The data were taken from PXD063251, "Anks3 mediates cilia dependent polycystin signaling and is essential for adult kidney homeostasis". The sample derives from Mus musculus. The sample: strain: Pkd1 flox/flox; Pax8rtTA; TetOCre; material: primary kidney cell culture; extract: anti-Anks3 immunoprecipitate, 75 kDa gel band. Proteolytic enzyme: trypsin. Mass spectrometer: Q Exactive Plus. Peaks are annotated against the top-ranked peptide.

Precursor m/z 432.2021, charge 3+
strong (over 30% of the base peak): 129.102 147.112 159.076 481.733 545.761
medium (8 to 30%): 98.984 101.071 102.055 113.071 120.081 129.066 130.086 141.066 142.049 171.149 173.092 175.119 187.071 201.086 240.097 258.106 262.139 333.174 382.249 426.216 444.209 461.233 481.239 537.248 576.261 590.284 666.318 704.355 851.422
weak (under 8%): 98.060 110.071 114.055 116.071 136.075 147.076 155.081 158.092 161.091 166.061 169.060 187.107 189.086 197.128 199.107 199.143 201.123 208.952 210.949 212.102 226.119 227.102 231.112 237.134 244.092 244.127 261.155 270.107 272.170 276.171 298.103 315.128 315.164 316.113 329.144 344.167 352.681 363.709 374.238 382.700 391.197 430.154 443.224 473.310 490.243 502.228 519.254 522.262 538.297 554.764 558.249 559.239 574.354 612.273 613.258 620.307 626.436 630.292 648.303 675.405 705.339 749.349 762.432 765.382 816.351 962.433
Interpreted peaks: 147.112 = y1, 262.139 = y2, 333.174 = y3, 461.233 = y4, 576.261 = y5, 704.355 = y6, 352.681 = y6^2, 851.422 = y7, 426.216 = y7^2, 490.243 = y8^2, 554.764 = y9^2, 590.284 = y10^2, 187.071 = b2, 316.113 = b3, 129.102 = y1-H2O, 130.086 = y1-NH3, 244.127 = y2-H2O, 315.164 = y3-H2O, 443.224 = y4-H2O, 444.209 = y4-NH3, 558.249 = y5-H2O, 559.239 = y5-NH3, 344.167 = y6-NH3^2, 481.239 = y8-H2O^2, 481.733 = y8-NH3^2, 545.761 = y9-H2O^2, 169.060 = b2-H2O, 298.103 = b3-H2O, 816.351 = b7-H2O, 159.076 = a2, 173.092 = internal AE-CO, 201.086 = internal AE, 240.097 = internal EQ-H2O, 244.092 = internal DQ, 258.106 = internal EQ, 276.171 = internal FK, 315.128 = internal DQA, 329.144 = internal AEQ, 391.197 = internal FKD, 430.154 = internal DQAD, 519.254 = internal QFKD, 101.071 = Imm-Q, 102.055 = Imm-E, 120.081 = Imm-F
Proposed peptide: N(+0.98)AEQFKDQADK [0.99]
Modifications: deamidation on N1 | Chemical formula: C54H83N15O22 | Share of listed intensity explained: 67% | Bonds covered: 10 of 10 | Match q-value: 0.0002 | Protein: Myosin-9 (Myh9, Q8VDD5) | Residues: 1857-1867 | Protein's organism: Mus musculus | Stretches of unproven order: none